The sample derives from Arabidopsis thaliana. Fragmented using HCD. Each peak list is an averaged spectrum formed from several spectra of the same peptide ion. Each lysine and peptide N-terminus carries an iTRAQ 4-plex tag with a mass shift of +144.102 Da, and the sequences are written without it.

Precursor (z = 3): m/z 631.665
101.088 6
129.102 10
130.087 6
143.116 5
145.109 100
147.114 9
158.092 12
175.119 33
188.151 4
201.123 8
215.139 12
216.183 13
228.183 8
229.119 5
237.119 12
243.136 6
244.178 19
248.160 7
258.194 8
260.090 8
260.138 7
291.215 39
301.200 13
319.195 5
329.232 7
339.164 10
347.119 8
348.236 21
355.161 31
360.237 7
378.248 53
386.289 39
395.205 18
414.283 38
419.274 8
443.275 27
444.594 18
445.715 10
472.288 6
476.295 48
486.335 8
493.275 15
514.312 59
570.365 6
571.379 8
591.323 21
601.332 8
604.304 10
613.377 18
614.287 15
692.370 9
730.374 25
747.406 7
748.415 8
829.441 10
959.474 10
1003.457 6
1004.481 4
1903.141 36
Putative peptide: LANAVSSGDLEAQDSK
Confidence: very strong, 99%
Theoretical neutral mass: 1891.9731 Da
Share of listed intensity explained: 37%
Backbone bonds with an ion: 9 of 15
Source protein: Protein TIC110, chloroplastic (TIC110, Q8LPR9)
Location: 478-493
Species: Arabidopsis thaliana
Ions assigned: [(145.109, "cleaved tag"), (514.312, "b4"), (378.248, "y2"), (291.215, "y1"), (443.275, "b3"), (613.377, "b5"), (493.275, "y3"), (604.304, "y4-NH3"), (692.370, "y5"), (258.194, "b1"), (260.090, "SGD internal"), (347.119, "SSGD internal"), (329.232, "b2"), (360.237, "y2-H2O")]